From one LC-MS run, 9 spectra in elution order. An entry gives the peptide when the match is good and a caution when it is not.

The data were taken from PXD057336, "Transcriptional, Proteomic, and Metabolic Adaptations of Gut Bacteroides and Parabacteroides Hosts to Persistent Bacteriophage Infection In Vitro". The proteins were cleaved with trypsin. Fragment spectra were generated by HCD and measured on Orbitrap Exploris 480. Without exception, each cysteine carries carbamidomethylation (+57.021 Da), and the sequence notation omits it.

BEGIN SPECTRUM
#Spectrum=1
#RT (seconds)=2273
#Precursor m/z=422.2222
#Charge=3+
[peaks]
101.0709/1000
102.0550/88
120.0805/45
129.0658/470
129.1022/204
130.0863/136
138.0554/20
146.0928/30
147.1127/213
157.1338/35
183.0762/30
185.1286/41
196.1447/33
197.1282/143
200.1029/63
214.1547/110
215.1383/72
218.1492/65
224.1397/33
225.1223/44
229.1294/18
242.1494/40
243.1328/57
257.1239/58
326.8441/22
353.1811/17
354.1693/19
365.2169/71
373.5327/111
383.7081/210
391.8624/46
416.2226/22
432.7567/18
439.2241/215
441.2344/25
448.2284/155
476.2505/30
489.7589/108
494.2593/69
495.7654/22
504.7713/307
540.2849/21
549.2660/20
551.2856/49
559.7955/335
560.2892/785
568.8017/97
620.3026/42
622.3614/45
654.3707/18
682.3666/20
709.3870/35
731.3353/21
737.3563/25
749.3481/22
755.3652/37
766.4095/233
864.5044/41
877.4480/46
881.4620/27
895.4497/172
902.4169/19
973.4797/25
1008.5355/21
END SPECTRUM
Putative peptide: GAQLEGSKEFAK
Est. probability: 99%
Competing matches: none found
Mods: none
Formula: C55H89N15O19
Monoisotopic mass: 1263.6459 Da
Order not fixed by the main ion series: G1-A2
Marked peaks:
y1: 147.11
y2: 218.15
y3: 365.22
y4: 494.26
y5: 622.36
y6: 709.39
y7: 766.41
y7++: 383.71
y8: 895.45
y8++: 448.23
y9: 1008.54
y9++: 504.77
y10++: 568.80
b2: 129.07
b3: 257.12
y1-H2O: 129.10
y1-NH3: 130.09
y4-H2O: 476.25
y8-H2O: 877.45
y8-H2O++: 439.22
y9-H2O++: 495.77
y10-H2O++: 559.80
y10-NH3++: 560.29
b4-NH3: 353.18
a2: 101.07
a3: 229.13
p-H2O+++: 416.22
AQ internal: 200.10
QL-CO internal: 214.15
LE-CO internal: 215.14
LE-H2O internal: 225.12
QL internal: 242.15
LE internal: 243.13
Imm-E: 102.06
Imm-F: 120.08

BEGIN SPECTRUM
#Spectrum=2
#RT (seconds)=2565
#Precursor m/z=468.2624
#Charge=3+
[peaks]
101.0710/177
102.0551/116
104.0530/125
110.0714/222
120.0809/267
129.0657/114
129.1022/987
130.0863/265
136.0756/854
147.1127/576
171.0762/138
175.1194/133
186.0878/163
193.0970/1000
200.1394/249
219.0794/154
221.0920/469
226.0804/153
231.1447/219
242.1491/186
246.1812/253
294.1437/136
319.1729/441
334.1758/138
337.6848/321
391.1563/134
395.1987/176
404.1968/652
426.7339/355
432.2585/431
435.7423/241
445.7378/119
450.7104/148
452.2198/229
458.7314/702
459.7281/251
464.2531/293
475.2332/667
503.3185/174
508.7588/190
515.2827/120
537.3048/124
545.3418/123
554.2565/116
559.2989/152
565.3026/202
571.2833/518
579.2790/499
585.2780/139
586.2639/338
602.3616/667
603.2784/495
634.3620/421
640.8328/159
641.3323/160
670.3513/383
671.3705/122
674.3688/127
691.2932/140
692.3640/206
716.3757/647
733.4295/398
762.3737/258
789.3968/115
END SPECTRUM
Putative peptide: KENGAAVVMDLKK
Est. probability: 90%
Competing matches: none found
Mods: none
Formula: C60H107N17O19S
Monoisotopic mass: 1401.7650 Da
Order not fixed by the main ion series: K1-A6, D10-K12
Marked peaks:
y1: 147.11
y4: 503.32
y5: 634.36
y6: 733.43
b6: 571.28
b7: 670.35
y1-H2O: 129.10
y1-NH3: 130.09
b6-NH3: 554.26
Imm-E: 102.06
Imm-M: 104.05
Another precursor seems to contribute: AGGM(ox)GLISGR/2 at m/z 467.74, with b2 129.07, y1 175.12, b3 186.09, y3 319.17, y4 432.26, y5 545.34, y6 602.36

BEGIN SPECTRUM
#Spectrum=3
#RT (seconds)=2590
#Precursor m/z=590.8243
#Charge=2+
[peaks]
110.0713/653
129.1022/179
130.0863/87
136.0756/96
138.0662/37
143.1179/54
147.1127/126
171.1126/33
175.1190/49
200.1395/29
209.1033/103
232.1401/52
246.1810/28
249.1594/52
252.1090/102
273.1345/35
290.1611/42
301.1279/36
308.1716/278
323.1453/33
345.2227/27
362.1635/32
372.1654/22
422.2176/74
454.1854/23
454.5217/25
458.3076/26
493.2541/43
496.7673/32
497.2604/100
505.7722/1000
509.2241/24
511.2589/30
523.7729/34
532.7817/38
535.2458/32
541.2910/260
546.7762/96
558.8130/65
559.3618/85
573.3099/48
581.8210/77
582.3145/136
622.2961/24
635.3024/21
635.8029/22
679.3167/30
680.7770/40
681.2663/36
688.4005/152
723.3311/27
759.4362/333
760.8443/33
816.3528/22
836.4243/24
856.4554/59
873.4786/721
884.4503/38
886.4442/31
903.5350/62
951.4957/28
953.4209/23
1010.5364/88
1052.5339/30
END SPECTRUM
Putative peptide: VAHNAETLLGR
Est. probability: 99%
Competing matches: none found
Mods: none
Formula: C50H85N17O16
Monoisotopic mass: 1179.6360 Da
Order not fixed by the main ion series: none
Marked peaks:
y1: 175.12
y2: 232.14
y3: 345.22
y4: 458.31
y5: 559.36
y6: 688.40
y7: 759.44
y8: 873.48
y9: 1010.54
y9++: 505.77
y10++: 541.29
b2: 171.11
b3: 308.17
b4: 422.22
b5: 493.25
b6: 622.30
b8: 836.42
y8-NH3: 856.46
y9-H2O++: 496.77
y9-NH3++: 497.26
y10-NH3++: 532.78
b3-H2O: 290.16
a2: 143.12
p-H2O++: 581.82
p-NH3++: 582.31
AH internal: 209.10
HN internal: 252.11
AHN internal: 323.15
Imm-H: 110.07

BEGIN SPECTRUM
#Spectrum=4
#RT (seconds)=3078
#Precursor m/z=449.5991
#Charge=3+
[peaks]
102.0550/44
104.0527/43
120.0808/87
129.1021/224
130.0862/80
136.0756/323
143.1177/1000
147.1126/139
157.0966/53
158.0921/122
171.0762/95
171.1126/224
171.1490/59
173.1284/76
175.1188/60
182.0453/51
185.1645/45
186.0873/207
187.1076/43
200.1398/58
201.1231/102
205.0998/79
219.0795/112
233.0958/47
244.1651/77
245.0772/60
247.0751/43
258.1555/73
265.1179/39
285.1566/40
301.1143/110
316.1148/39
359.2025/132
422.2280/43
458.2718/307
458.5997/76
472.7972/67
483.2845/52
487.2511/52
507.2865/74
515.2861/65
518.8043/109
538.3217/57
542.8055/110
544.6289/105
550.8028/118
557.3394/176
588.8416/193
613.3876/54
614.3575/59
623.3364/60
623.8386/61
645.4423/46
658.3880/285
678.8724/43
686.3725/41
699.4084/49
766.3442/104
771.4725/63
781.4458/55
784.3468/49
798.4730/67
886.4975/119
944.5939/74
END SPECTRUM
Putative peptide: AVTMADITKLRK
Est. probability: 90%
Competing matches: none found
Mods: none
Formula: C58H107N17O17S
Monoisotopic mass: 1345.7752 Da
Order not fixed by the main ion series: A1-V2, A5-I7, T8-R11
Marked peaks:
y1: 147.11
y5: 645.44
y8: 944.59
y8++: 472.80
y9++: 538.32
y10++: 588.84
b2: 171.11
y1-H2O: 129.10
y1-NH3: 130.09
y3-NH3++: 200.14
a2: 143.12
a3: 244.17
Imm-M: 104.05

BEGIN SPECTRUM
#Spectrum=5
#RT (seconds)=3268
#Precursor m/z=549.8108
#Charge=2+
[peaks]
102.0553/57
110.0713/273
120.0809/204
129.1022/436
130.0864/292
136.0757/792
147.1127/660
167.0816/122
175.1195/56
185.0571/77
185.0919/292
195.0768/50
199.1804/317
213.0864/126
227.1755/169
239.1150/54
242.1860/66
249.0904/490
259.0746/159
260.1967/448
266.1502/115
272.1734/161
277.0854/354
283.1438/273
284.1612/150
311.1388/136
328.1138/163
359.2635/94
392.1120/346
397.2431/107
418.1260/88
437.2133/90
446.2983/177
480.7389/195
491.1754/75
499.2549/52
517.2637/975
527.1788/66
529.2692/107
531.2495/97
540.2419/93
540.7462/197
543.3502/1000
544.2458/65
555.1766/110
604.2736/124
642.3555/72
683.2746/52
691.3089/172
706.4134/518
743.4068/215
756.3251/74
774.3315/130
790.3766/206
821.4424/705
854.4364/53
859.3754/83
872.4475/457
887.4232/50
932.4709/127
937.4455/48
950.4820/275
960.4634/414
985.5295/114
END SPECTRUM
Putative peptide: ILETIQEPR
Est. probability: 90%
Competing matches: none found
Mods: none
Formula: C48H83N13O16
Monoisotopic mass: 1097.6081 Da
Order not fixed by the main ion series: Q6-E7
Marked peaks:
y1: 175.12
y2: 272.17
y4: 529.27
y5: 642.36
y6: 743.41
y7: 872.45
y8: 985.53
b2: 227.18
y7-H2O: 854.44
a2: 199.18
Imm-E: 102.06
Another precursor seems to contribute: M(ox)EDYPSVLK/2 at m/z 549.26, with y1 147.11, y2 260.20, b2 277.09, y3 359.26, b3 392.11, y4 446.30, y5 543.35, b4 555.18, y6 706.41, y7 821.44, y8 950.48

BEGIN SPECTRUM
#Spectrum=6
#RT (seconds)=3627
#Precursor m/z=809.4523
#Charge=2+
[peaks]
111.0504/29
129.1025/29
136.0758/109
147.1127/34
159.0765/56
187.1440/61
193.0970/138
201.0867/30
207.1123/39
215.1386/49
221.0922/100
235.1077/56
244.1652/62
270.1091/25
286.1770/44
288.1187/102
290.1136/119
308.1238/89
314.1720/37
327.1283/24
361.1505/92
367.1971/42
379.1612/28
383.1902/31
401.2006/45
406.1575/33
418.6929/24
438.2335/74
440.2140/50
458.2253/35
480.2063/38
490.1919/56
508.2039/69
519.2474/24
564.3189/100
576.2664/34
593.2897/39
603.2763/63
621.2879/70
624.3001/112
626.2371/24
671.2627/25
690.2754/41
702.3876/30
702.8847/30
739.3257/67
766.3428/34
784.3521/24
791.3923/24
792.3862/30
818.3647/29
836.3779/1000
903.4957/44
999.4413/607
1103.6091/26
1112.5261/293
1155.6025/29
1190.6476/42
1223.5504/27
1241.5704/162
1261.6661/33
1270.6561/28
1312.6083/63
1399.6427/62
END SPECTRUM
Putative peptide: TLAAASSLGMTEKLPK
Est. probability: 90%
Competing matches: none found
Mods: none
Formula: C70H124N18O23S
Monoisotopic mass: 1616.8807 Da
Order not fixed by the main ion series: T1-L2, S7-L8, G9-L14
Marked peaks:
y1: 147.11
y2: 244.17
y8: 903.50
y10: 1103.61
y11: 1190.65
y14++: 702.39
b2: 215.14
b3: 286.18
y1-H2O: 129.10
a2: 187.14
y14++ iso1: 702.88
Another precursor seems to contribute: GYSAELYPDGEAGYK/2 at m/z 810.36, with b2 221.09, b3 308.12, y3 367.20, b4 379.16, y4 438.23, b5 508.20, b6 621.29, y6 624.30, y7 739.33, b7 784.35, y8 836.38, y9 999.44, y10 1112.53, y11 1241.57, y12 1312.61, y13 1399.64

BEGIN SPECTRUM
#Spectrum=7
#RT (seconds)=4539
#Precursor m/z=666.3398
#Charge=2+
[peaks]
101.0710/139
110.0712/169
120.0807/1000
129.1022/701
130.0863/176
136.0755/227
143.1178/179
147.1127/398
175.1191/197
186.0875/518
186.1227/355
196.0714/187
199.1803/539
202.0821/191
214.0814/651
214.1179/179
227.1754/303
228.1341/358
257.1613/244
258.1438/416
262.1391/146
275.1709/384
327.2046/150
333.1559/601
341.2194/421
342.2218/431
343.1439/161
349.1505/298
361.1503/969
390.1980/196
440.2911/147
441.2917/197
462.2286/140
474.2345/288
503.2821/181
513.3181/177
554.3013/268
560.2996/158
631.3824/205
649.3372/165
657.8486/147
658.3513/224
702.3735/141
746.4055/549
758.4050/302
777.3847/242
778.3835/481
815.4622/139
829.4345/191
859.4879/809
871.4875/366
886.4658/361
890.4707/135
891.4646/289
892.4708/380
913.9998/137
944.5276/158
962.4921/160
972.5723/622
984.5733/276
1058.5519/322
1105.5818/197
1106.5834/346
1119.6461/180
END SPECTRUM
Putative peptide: AEGIM(ox)LFPQPGR
Est. probability: 60%
Competing matches: none found
Marked peaks:
y1: 175.12
y5: 554.30
b7: 778.38
Imm-Q: 101.07
Imm-F: 120.08

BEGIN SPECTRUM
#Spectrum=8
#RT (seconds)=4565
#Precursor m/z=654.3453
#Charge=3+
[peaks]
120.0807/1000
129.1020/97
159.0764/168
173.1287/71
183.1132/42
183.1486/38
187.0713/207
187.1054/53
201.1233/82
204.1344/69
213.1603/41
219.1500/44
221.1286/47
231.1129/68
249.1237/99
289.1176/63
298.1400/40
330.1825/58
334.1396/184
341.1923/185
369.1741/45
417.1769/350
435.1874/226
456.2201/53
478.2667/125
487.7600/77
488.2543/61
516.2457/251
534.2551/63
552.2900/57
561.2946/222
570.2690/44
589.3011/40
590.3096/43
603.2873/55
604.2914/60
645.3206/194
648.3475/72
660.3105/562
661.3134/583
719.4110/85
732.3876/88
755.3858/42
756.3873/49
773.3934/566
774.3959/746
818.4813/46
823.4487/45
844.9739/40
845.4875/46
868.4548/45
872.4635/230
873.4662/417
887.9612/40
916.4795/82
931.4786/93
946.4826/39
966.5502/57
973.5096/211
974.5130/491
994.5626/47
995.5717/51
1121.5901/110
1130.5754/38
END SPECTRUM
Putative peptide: VSEMIDKLVDVAAAEKDK
Est. probability: 90%
Competing matches: none found
Mods: none
Formula: C84H145N21O30S
Monoisotopic mass: 1960.0187 Da
Order not fixed by the main ion series: M4-L8, A14-K18
Marked peaks:
y5: 590.31
y7: 732.39
y9: 946.48
y15++: 823.45
y16++: 887.96
y17++: 931.48
b2: 187.11
b8: 916.48
b10: 1130.58
y1-H2O: 129.10
b3-H2O: 298.14
p-H2O+++: 648.35
Another precursor seems to contribute: DAFTVLGFDHGK/2 at m/z 653.82, with b2 187.07, y2 204.13, b3 334.14, y3 341.19, b4 435.19, y4 456.22, b5 534.26, y5 603.29, y6 660.31, y7 773.39, y8 872.46, y9 973.51

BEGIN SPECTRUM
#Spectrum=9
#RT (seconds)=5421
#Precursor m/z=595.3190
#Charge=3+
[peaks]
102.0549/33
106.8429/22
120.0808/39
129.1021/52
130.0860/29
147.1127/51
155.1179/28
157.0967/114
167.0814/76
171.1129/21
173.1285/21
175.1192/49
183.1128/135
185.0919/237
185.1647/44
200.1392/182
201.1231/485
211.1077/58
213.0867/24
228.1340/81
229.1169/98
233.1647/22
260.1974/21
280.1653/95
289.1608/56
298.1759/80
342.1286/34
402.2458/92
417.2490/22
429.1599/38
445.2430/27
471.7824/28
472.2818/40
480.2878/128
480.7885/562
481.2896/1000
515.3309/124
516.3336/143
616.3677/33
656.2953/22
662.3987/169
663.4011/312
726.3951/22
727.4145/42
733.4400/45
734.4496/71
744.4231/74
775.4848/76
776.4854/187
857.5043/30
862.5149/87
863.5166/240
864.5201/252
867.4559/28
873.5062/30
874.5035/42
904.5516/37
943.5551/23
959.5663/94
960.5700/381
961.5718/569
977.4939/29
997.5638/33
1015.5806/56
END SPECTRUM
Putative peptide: NISPDELGTLQENLIK
Est. probability: 90%
Competing matches: none found
Mods: none
Formula: C77H130N20O28
Monoisotopic mass: 1782.9363 Da
Order not fixed by the main ion series: N1-I2, S3-E6, G8-T9, E12-L14
Marked peaks:
y1: 147.11
y2: 260.20
y5: 616.37
y6: 744.42
y7: 857.50
y9: 1015.58
b2: 228.13
b6: 656.30
y1-H2O: 129.10
y1-NH3: 130.09
y9-H2O: 997.56
y13-H2O++: 726.40
b2-NH3: 211.11
a2: 200.14
Imm-E: 102.05
Another precursor seems to contribute: EVPSLFLINR/2 at m/z 594.34, with y1 175.12, b2 229.12, y2 289.16, y3 402.25, y4 515.33, y5 662.40, y6 775.48, y7 862.51, y8 959.57